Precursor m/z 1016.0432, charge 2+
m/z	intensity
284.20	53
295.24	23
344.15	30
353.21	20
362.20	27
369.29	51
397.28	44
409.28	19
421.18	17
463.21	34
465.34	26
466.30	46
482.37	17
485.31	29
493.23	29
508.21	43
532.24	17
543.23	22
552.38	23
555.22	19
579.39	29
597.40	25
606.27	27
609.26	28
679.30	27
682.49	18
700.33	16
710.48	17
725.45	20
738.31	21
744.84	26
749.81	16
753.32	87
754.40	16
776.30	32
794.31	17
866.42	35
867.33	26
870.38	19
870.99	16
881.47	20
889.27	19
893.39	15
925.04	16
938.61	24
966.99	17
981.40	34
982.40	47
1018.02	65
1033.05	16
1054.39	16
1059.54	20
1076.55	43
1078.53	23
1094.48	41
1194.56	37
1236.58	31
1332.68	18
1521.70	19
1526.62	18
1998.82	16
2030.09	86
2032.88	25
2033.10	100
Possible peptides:
* ILGLLSLQVLNEETSNC(+57.02)K, 99%
Modifications: carbamidomethylation on C17
Elemental formula: C87H151N23O30S
Precursor mass error: +0.0 ppm
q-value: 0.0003
Protein: Epididymal protein 13 (Eddm13, E9Q7F5)
Protein positions: 83-100
Order taken from the database: I1-G3, Q8-V9, N16-K18
What each peak is:
b3	284.20
b4	397.28
y3	421.18
y4	508.21
b6-H2O	579.39
b6	597.40
y5	609.26
b7	710.48
y6	738.31
y7	867.33
y8	981.40
y9	1094.48
y13	1521.70

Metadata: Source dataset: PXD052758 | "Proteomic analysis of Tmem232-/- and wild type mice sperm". Source organism: Mus musculus. Sample conditions: material: sperm from caudal epididymis; time: 8 weeks old; multiplexed genotypes: Tmem232 knockout and wild type. The protease used was trypsin. Spectra from timsTOF Pro. Note that fragments of known charge are reported as if singly charged.